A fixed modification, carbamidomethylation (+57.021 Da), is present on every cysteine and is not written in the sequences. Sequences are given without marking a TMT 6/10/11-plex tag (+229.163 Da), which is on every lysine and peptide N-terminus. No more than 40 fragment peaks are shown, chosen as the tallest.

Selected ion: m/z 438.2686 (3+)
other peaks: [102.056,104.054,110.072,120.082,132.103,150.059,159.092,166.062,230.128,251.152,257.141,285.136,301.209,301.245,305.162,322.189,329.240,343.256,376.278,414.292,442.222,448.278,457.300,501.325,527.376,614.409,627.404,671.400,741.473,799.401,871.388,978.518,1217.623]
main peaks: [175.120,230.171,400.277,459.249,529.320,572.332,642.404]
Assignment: VAEIVIHFR, 0.99
Formula: C59[13C]4H102N15[15N]O14; Error: -2.0 ppm; Intensity explained: 79%; Bonds covered: 8 of 8; Taxon: Cupriavidus necator; Precursor neutral mass: 1311.784 Da; Order not shown by the fragments: none
Marked peaks: 102.056: imm(E), 110.072: imm(H), 120.082: imm(F), 175.120: y1, 230.128: y3(2+), 230.171: whole tag, 251.152: internal-IH, 257.141: internal-HF-CO, 285.136: internal-HF, 301.245: a1, 305.162: y2-NH3, 322.189: y2, 329.240: b1, 400.277: b2, 442.222: y3-NH3, 459.249: y3, 501.325: a3, 529.320: b3, 572.332: y4, 614.409: a4, 642.404: b4, 671.400: y5, 741.473: b5

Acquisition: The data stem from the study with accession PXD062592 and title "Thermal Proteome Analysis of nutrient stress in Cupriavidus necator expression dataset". The specimen is from Cupriavidus necator H16. Experimental condition: strain: H16; material: cells. Digestion: trypsin. Note that the instrument was Q Exactive. Multiply charged fragments may be listed at their singly charged m/z, since the data were charge-deconvoluted.